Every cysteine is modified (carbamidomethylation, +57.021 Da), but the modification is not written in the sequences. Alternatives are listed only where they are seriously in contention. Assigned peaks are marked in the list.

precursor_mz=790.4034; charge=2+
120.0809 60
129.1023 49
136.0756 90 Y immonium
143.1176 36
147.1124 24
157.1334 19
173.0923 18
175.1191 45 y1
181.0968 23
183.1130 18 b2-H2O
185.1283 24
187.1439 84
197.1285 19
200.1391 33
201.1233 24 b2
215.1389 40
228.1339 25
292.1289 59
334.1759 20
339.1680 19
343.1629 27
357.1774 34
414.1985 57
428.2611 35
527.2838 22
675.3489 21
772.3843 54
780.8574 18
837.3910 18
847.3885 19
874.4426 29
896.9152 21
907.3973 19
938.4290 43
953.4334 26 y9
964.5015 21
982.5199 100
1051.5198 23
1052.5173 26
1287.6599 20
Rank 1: VTAELLGYEAETAGR
Chance of being right: 60%
Other possibilities: anything else (confidence 40%)
Neutral mass: 1578.792 Da

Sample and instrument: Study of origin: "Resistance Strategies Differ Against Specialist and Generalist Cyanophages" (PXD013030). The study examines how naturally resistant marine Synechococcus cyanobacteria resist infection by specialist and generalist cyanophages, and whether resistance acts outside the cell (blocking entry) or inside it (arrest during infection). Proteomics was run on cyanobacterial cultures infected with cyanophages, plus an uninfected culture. Sample conditions: organism: Synechococcus; treatment: cyanophage infection. Enzyme used for proteolysis: trypsin. Mass spectrometer: Q Exactive. Fragmentation method: HCD.